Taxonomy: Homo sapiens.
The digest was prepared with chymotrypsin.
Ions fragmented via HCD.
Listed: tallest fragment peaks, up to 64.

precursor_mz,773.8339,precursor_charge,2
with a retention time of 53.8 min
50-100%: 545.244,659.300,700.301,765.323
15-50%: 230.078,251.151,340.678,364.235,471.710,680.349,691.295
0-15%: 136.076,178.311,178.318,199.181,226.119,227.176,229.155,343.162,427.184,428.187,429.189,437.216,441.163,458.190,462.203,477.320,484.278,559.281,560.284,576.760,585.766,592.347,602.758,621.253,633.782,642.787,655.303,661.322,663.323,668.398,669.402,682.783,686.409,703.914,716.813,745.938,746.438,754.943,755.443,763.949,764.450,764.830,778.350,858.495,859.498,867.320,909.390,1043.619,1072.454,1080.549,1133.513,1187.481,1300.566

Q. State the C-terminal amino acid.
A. Phenylalanine, written F.

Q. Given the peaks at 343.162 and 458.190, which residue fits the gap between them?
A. The difference is 115.028, which corresponds to aspartate (D), residue mass 115.027.

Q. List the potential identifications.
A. NDLDYMDSRRDF [99%]

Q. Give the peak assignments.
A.
- imm(Y), 136.076
- b2, 230.078
- b3, 343.162
- y3, 437.216
- b4-NH3, 441.163
- b4, 458.190
- y8++, 545.244
- y9++, 602.758
- b5, 621.253
- b10++, 633.782
- y10++, 659.300
- y5-NH3, 663.323
- y5, 680.349
- b11-NH3++, 682.783
- b11++, 691.295
- y11++, 716.813
- p-H2O++, 764.830
- p-NH3++, 765.323
- y6-NH3, 778.350
- b7, 867.320
- y7-NH3, 909.390
- y8-NH3, 1072.454
- y9-NH3, 1187.481
- y10-NH3, 1300.566

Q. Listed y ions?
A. y3, y5, y8, y9, y10 and y11.

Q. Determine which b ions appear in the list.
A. b2, b3, b4, b5, b7, b10 and b11.

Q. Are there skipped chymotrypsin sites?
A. 2 missed, following L3 and Y5.